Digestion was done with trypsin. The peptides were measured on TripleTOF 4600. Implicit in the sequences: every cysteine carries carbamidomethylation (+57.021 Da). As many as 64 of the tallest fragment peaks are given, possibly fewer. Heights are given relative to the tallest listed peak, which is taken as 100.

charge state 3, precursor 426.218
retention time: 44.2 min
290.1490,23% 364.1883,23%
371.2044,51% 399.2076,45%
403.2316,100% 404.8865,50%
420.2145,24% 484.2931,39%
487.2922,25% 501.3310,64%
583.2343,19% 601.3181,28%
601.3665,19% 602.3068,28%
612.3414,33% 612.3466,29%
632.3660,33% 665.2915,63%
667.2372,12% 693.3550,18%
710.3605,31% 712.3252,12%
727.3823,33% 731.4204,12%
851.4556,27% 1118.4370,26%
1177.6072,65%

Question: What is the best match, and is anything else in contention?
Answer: {"VRDLQDM(ox)LDR": 0.99}

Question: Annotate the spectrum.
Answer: y2 = 290.15; b6++ = 364.19; b3 = 371.20; y3 = 403.23; p-CH4SO+++ = 404.89; p-H2O+++ = 420.21; b4 = 484.29; b5 = 612.35; y5 = 665.29; b6-NH3 = 710.36; b6 = 727.38

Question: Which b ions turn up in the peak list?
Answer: b3, b4, b5 and b6.